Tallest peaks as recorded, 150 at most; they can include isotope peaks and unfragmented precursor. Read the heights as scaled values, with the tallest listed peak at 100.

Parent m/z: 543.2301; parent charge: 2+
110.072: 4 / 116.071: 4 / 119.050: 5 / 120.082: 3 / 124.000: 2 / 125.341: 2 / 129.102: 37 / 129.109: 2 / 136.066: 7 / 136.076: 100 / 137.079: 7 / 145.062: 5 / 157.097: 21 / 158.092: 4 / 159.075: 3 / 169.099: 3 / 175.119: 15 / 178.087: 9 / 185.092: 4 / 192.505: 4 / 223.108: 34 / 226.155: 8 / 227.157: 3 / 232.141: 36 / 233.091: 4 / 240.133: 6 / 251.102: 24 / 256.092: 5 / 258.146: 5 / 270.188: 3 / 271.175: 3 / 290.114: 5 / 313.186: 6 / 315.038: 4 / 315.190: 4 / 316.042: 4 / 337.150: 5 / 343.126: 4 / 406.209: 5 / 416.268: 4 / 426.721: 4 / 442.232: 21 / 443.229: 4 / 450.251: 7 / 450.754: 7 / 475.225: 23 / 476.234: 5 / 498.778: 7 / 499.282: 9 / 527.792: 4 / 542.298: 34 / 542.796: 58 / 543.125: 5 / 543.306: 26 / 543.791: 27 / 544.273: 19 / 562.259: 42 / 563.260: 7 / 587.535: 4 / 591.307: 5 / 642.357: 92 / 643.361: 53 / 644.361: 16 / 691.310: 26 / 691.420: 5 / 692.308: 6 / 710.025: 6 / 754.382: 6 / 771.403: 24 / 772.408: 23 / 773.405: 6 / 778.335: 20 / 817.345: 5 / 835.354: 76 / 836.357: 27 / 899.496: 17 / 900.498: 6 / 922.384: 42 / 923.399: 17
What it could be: {"YSGSESGADGR": "confident"}
Monoisotopic mass: 1084.4421 Da
Protein: Uncharacterized protein KIAA0930 (KIAA0930, Q6ICG6)
Position in protein: 61-71
Species: Homo sapiens
Assigned peaks:
ion	m/z
y1 +R	175.12
y2 +G	232.14
y5 +GAD	475.23
y6 +S	562.26
y7 +E	691.31
y8 +S	778.34
y9 +G	835.35
y10 +S	922.38
b2 +YS	251.10
y1-NH3	158.09
y7-H2O++	337.15
y9-H2O	817.35
b2-H2O	233.09
b3-H2O	290.11
a2	223.11
internal SG	145.06
immonium Y	136.08
immonium Y isotope	137.08
y6 isotope	563.26
y7 isotope	692.31
y9 isotope	836.36

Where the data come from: Sample from Homo sapiens. Method used for fragmentation: HCD.